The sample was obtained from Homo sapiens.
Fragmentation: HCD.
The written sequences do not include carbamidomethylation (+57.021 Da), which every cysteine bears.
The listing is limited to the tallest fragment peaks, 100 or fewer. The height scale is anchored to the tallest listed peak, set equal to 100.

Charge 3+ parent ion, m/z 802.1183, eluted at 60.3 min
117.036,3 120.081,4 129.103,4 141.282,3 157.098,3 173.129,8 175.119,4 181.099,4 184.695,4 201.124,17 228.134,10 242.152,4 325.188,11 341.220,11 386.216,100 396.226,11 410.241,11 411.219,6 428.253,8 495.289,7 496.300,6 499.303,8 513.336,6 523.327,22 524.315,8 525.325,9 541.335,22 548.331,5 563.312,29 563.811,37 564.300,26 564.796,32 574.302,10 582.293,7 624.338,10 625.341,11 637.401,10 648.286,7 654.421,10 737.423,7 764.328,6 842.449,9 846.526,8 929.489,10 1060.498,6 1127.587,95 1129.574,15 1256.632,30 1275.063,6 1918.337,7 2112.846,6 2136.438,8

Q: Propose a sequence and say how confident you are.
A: SLINLLPINAVEPTSSQQIPNR [99%]

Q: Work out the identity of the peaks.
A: 175.119 [y1]; 386.216 [y3]; 499.303 [y4]; 842.449 [y7]; 929.489 [y8]; 1127.587 [y10]; 564.300 [y10^2]; 1256.632 [y11]; 201.124 [b2]; 428.253 [b4]; 541.335 [b5]; 654.421 [b6]; 410.241 [b4-H2O]; 411.219 [b4-NH3]; 523.327 [b5-H2O]; 524.315 [b5-NH3]; 637.401 [b6-NH3]; 173.129 [a2]; 228.134 [internal IN]; 242.152 [internal QI]; 325.188 [internal PIN]; 341.220 [internal LIN]; 396.226 [internal PINA]; 624.338 [internal PINAVE]; 564.796 [y10^2 isotope]

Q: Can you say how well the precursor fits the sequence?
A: The computed m/z is 802.1113; the error is therefore +8.7 ppm.

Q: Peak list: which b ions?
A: b2, b4, b5 and b6.

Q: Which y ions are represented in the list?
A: y1, y3, y4, y7, y8, y10 and y11.